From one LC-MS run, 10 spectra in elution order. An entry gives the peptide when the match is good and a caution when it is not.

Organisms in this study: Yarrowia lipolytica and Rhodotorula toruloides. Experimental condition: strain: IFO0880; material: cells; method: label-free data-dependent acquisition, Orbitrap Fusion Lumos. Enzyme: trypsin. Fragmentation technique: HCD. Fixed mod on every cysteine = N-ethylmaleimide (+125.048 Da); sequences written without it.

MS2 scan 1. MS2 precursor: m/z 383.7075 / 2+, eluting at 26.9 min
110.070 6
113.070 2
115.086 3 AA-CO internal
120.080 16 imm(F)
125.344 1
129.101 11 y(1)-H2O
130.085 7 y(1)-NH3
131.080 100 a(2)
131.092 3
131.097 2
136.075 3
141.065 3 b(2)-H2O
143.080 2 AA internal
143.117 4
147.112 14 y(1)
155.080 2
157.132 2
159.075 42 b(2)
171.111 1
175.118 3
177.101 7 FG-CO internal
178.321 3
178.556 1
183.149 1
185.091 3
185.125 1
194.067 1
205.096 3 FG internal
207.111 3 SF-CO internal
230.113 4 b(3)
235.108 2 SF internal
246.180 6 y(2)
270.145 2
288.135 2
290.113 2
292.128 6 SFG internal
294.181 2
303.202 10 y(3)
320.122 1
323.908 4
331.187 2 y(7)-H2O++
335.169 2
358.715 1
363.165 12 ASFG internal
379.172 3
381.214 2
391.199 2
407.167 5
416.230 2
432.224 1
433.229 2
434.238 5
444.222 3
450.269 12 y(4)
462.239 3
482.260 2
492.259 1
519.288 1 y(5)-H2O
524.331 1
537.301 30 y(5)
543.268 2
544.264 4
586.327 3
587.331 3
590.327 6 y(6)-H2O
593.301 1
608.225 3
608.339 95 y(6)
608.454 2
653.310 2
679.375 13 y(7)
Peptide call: SAASFGVK (confident)
Error: -2.2 ppm; Cleavages seen: 7 of 7; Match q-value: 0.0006; Order not shown by the fragments: none

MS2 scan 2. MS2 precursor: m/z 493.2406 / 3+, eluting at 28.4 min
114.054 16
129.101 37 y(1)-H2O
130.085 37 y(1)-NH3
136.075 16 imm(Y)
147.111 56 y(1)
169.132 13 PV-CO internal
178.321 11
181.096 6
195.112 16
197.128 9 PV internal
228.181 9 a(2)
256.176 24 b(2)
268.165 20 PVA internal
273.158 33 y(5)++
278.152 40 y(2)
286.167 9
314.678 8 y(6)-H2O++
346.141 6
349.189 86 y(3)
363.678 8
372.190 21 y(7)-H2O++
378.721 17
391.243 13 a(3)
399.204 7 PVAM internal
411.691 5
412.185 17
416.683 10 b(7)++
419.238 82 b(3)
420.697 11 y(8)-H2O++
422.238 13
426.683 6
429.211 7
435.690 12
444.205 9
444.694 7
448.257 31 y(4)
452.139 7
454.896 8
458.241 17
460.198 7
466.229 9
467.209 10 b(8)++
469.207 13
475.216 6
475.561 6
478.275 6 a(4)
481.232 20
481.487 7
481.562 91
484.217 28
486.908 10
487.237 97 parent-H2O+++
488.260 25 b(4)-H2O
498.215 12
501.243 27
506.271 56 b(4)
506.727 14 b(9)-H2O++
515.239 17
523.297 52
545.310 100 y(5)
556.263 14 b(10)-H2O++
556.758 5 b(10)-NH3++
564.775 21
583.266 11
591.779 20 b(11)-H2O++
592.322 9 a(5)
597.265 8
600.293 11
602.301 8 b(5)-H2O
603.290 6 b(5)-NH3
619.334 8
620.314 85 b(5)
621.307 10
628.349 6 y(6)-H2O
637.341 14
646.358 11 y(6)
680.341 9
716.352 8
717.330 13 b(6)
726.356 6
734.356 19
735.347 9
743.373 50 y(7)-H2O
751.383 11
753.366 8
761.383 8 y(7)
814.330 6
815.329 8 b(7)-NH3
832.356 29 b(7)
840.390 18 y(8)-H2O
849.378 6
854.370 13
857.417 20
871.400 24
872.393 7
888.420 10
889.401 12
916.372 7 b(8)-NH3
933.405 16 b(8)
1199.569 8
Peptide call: RVYSNN[Ammonia-loss]DTPVAMK (likely)

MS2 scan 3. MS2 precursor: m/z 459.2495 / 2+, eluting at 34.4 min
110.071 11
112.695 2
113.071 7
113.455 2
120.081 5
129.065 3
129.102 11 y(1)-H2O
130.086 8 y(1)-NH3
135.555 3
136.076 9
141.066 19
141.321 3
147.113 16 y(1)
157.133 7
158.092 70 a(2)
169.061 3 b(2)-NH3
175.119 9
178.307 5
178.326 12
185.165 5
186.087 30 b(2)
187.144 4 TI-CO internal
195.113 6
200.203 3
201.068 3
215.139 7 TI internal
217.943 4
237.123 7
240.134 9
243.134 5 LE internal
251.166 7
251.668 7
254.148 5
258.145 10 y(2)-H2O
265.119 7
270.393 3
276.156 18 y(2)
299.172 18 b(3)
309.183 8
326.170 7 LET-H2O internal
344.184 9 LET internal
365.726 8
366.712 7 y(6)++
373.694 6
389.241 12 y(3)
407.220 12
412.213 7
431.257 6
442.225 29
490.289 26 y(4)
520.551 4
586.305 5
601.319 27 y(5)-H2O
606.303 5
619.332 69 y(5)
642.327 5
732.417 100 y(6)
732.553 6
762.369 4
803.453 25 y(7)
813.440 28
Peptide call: NALETIEK (confident)
Error: -2.3 ppm; Cleavages seen: 7 of 7; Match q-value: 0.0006; Order not shown by the fragments: none

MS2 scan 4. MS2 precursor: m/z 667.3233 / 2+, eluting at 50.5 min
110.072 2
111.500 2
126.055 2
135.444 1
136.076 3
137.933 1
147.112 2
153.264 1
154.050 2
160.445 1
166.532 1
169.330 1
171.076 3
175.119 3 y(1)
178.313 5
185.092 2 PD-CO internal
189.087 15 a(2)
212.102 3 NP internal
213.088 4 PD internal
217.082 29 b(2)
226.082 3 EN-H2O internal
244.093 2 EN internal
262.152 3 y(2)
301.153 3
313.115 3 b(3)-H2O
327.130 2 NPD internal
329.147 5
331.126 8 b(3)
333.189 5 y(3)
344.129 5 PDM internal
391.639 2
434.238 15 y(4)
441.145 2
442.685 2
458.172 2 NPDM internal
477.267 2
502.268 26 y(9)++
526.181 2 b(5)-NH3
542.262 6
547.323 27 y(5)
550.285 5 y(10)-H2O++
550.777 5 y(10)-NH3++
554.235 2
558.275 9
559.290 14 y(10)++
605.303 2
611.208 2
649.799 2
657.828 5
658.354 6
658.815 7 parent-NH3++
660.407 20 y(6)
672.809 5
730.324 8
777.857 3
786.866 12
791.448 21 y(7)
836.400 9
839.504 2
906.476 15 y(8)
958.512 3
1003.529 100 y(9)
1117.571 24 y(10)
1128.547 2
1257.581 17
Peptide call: SENPDMILTASR (confident)
Error: -1.7 ppm; Cleavages seen: 10 of 11; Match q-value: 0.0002; Order not shown by the fragments: S1-E2

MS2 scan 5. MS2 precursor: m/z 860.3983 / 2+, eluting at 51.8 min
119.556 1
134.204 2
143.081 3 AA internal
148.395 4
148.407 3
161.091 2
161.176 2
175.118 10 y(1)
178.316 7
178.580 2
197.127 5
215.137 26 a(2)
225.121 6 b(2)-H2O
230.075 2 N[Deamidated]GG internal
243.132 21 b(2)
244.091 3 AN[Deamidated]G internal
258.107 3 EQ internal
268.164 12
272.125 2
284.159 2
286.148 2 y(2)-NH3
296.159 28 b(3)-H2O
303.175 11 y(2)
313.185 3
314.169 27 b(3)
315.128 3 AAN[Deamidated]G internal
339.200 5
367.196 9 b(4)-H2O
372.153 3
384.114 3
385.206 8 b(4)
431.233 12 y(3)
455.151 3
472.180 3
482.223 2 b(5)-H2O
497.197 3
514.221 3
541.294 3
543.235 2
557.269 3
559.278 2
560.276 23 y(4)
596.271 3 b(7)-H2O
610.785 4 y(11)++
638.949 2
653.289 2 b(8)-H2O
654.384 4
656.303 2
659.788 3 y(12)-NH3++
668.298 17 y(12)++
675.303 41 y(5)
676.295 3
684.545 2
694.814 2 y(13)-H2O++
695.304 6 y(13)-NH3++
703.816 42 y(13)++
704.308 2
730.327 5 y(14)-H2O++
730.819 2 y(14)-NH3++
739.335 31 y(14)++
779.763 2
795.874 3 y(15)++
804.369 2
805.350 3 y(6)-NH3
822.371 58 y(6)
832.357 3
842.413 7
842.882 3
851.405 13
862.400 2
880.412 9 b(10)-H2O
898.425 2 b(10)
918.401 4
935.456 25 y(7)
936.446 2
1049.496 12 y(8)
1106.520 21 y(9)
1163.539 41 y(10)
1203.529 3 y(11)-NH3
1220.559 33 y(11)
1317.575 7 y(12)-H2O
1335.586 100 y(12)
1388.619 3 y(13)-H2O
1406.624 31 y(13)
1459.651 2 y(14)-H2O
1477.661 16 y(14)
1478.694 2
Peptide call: ELAAN[Deamidated]GGGNLFDEQQR (confident)
Error: -2.3 ppm; Cleavages seen: 15 of 15; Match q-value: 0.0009; Order not shown by the fragments: none

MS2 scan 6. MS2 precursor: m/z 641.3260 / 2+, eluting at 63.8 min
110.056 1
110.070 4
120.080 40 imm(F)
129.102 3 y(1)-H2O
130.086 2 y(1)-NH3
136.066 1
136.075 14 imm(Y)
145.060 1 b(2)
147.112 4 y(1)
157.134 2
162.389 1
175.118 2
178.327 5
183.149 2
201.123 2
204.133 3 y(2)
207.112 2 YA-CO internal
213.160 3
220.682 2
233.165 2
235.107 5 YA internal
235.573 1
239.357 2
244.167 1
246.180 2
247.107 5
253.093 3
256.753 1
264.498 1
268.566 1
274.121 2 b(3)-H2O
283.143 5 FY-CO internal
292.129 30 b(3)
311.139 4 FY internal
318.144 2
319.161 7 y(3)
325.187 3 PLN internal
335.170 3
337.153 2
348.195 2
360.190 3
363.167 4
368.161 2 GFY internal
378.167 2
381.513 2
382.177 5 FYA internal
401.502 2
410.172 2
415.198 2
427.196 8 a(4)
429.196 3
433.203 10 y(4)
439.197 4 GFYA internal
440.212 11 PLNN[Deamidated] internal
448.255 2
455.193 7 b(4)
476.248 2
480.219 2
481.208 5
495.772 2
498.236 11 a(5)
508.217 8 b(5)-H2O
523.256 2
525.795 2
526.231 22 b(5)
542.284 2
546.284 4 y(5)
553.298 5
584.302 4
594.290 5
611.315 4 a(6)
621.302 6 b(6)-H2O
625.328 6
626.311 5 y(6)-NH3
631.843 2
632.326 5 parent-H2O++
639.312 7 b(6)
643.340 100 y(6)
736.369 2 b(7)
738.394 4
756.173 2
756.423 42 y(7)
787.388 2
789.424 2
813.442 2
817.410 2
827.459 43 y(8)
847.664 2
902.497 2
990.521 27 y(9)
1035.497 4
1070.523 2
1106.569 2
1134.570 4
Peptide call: SGFYALPLNN[Deamidated]GK (confident)
Error: -2.1 ppm; Cleavages seen: 10 of 11; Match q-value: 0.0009; Order not shown by the fragments: S1-G2

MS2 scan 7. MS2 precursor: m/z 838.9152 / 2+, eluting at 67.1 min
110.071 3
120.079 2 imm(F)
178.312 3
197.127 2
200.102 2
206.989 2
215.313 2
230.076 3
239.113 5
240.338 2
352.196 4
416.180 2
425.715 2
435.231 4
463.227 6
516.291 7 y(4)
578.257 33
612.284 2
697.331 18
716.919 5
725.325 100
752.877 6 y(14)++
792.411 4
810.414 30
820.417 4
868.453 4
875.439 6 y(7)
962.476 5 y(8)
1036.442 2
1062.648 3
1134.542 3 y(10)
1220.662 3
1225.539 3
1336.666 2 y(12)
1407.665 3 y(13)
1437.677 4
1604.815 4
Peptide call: TAPATTTASPFDPFPR (probable)
Error: -2.8 ppm; Cleavages seen: 7 of 15; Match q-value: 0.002; Order not shown by the fragments: T1-A2, T7-A8, P10-D12, P13-R16

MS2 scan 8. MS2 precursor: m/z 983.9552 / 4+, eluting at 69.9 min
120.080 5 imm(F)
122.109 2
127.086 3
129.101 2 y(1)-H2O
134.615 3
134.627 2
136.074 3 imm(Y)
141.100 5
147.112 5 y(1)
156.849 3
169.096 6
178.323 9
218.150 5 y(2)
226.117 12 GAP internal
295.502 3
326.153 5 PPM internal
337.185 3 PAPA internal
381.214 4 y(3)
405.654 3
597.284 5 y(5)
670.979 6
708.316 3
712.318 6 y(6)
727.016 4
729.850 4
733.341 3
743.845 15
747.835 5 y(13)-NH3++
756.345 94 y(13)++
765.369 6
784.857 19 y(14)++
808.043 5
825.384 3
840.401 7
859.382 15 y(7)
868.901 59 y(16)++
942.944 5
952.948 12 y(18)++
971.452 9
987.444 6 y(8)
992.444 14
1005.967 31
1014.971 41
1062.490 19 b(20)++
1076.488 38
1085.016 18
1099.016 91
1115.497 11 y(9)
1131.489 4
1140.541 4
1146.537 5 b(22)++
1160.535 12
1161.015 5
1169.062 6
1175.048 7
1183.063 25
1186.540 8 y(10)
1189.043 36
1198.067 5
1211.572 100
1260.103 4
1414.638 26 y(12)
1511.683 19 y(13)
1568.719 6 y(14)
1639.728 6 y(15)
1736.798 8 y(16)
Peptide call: DCTQRPGRPGFGAPP[Oxidation]GFGSPAPAGPPMAQQFDSEYAK via the M+2 peak (unlikely); or DCTQRP[Oxidation]GRPGFGAPPGFGSPAPAGPPMAQQFDSEYAK via the M+2 peak (unlikely); or DCTQRPGRP[Oxidation]GFGAPPGFGSPAPAGPPMAQQFDSEYAK via the M+2 peak (unlikely); or DCTQRPGRPGFGAPPGFGSP[Oxidation]APAGPPMAQQFDSEYAK via the M+2 peak (unlikely)
The site of the modification is ambiguous.

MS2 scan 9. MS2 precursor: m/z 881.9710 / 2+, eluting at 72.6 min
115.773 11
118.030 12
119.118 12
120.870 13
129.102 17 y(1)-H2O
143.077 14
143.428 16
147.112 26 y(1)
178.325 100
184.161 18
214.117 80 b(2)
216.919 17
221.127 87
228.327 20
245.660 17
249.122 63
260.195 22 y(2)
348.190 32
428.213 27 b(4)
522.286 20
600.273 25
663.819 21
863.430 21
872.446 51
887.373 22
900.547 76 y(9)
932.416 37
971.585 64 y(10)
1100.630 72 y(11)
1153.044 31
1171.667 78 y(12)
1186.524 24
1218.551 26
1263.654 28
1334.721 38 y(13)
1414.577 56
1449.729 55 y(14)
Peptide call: VNVDYAEAGQAVTLALK via the M+1 peak (confident)
Cleavages seen: 9 of 16; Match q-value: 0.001; Order not shown by the fragments: V1-N2, G9-A15

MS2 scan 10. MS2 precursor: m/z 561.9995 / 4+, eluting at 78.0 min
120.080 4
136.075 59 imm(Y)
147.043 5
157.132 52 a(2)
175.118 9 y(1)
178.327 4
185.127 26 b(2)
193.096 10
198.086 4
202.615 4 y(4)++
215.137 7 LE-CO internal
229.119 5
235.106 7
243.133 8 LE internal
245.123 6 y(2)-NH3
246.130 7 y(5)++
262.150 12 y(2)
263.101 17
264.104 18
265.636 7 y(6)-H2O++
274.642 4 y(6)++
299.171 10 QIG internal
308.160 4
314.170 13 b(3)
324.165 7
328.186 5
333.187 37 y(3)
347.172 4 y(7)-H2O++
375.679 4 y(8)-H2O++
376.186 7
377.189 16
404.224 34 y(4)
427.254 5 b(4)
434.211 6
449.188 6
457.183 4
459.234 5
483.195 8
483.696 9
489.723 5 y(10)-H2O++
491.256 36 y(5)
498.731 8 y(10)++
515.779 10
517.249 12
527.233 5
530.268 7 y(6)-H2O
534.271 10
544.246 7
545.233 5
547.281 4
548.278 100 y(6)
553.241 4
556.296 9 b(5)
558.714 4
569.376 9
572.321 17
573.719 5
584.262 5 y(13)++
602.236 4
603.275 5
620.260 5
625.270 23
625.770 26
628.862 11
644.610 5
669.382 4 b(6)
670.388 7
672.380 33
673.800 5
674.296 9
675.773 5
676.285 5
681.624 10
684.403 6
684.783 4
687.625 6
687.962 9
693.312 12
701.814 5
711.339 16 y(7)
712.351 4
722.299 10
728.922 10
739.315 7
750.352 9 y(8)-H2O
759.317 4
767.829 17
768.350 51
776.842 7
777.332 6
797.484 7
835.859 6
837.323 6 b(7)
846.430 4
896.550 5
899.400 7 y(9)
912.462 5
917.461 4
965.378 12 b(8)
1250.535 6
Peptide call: ALELELDQIGGGPMGYGSAASR with an iron(III) ion in place of three protons (+52.911 Da) (unlocalised) (probable)